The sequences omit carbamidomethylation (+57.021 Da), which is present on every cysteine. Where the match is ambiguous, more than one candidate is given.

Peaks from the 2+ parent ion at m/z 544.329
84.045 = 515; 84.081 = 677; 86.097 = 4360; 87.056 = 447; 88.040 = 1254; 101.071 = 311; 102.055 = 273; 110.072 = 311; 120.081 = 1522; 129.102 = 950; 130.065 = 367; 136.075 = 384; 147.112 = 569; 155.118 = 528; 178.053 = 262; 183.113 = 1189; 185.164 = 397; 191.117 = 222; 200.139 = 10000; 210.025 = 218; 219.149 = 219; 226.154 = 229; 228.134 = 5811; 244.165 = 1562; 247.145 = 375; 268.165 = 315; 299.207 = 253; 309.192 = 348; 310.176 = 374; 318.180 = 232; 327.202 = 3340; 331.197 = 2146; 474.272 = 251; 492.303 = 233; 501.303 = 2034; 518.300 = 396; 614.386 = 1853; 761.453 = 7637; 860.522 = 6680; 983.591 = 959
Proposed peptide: NLVFLGISPK (99%)
Cleavages seen: 7 of 9
Protein match: Zinc finger protein 616 (ZNF616, Q08AN1)
Residues: 42-51
Species: Homo sapiens
Measured neutral mass: 1086.643 Da
Annotated peaks:
m/z 200.139: a2
m/z 761.453: y7
m/z 860.522: y8
m/z 228.134: b2
m/z 86.097: immonium L/I
m/z 327.202: b3
m/z 331.197: y3
m/z 501.303: y5
m/z 614.386: y6
m/z 244.165: y2
m/z 120.081: immonium F
m/z 129.102: y1-H2O
m/z 84.081: immonium K-NH3
m/z 147.112: y1
m/z 87.056: a1
m/z 247.145: int(VF)
m/z 310.176: b3-NH3
m/z 309.192: b3-H2O
m/z 299.207: a3
m/z 474.272: b4
m/z 318.180: int(FLG)
m/z 226.154: y2-H2O
m/z 219.149: int(VF-CO)

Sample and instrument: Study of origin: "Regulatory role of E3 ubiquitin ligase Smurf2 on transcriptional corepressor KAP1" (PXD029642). The sample was obtained from Homo sapiens. Sample details: strain: HEK293T; material: cells; genotype: FLAG-KAP1 overexpression. The digestion used trypsin. Mass spectrometer Q Exactive, fragmentation HCD.